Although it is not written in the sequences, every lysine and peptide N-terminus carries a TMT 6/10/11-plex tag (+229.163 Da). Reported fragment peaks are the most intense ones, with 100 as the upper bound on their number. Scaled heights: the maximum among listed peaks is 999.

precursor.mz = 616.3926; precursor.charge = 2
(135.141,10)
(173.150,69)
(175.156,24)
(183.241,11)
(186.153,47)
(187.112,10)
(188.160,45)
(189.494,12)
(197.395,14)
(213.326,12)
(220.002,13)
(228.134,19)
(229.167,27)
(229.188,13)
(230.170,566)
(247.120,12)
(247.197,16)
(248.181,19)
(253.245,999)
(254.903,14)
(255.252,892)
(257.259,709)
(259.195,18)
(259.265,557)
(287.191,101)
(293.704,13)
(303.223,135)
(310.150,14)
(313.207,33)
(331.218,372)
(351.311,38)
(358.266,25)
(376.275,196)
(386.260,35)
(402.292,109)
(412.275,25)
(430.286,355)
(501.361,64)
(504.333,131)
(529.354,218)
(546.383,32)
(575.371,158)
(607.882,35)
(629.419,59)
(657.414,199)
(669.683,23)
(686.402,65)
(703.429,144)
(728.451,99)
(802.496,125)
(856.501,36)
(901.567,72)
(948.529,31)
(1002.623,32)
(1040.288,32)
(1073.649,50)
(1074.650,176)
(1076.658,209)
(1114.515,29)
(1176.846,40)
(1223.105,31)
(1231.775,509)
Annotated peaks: 376.275 (y1) | 504.333 (y2) | 575.371 (y3) | 703.429 (y4) | 802.496 (y5) | 901.567 (y6) | 331.218 (b1) | 430.286 (b2) | 529.354 (b3) | 657.414 (b4) | 728.451 (b5) | 856.501 (b6) | 358.266 (y1-H2O) | 686.402 (y4-NH3) | 412.275 (b2-H2O) | 303.223 (a1) | 402.292 (a2) | 501.361 (a3) | 629.419 (a4) | 607.882 (precursor-NH3^2) | 1231.775 (precursor) | 230.170 (whole tag)
Assignment: TVVQAQK
Assignment confidence: confident
Modified residues: only the fixed ones
Calculated monoisotopic mass: 1230.7702 Da
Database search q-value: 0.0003
Protein match: adenylate kinase (KIW84_042018, A0A9D5AS10)
Species: Pisum sativum
Precursor neutral mass: 1230.771 Da

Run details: organism=Lathyrus oleraceus subsp. oleraceus. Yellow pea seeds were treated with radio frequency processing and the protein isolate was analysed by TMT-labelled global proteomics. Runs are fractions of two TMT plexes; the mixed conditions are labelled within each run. enzyme=trypsin. The instrument in this experiment was Q Exactive.